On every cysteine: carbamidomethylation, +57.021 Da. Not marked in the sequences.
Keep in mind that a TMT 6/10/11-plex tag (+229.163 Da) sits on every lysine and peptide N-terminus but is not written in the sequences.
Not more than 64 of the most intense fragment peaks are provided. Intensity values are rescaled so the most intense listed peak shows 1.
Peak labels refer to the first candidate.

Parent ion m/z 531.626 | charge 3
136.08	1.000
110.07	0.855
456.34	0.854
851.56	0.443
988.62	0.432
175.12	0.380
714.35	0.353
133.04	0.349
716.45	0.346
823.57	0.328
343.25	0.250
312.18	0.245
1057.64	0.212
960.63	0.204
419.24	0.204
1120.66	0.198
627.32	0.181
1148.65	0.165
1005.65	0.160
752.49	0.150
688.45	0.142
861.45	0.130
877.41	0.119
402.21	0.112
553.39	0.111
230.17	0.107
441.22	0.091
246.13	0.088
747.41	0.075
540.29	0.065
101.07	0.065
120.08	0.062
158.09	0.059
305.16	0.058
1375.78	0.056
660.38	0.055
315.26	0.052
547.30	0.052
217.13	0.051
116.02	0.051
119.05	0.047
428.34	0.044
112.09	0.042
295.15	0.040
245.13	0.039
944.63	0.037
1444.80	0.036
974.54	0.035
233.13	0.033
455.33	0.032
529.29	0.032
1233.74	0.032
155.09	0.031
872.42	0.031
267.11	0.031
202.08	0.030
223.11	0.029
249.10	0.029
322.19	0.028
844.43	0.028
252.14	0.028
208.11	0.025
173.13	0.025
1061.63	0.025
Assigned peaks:
175.12,y1 +R
312.18,y2 +H
441.22,y3 +E
540.29,y4 +V
627.32,y5 +S
714.35,y6 +S
877.41,y7 +Y
343.25,b1 +L
456.34,b2 +L
553.39,b3 +P
716.45,b4 +Y
158.09,y1-NH3
295.15,y2-NH3
305.16,y5-H2O(2+)
315.26,a1
428.34,a2
688.45,a4
249.10,EH-H2O internal
267.11,EH internal
110.07,H immonium
112.09,R-NH3 immonium
136.08,Y immonium
230.17,tag ion
Interpretation: LLPYYSSVEHR, high, 99%
PTMs: only the fixed ones; Theoretical neutral mass: 1591.8561 Da; Explained intensity: 56%; From protein: Large ribosomal subunit protein uL15m (NEMVEDRAFT_v1g94717, A7RVF0); Position in protein: 199-209; Protein's organism: Nematostella vectensis; Precursor neutral mass: 1591.856 Da; Order taken from the database: none

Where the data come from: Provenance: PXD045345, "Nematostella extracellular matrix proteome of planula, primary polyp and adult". The sample under study is from Nematostella vectensis. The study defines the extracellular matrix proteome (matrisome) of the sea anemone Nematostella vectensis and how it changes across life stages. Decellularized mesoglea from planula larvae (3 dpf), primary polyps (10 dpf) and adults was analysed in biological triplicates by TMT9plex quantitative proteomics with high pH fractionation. Experimental condition: material: decellularized mesoglea (extracellular matrix). Protease used: trypsin. Data acquired on Q Exactive.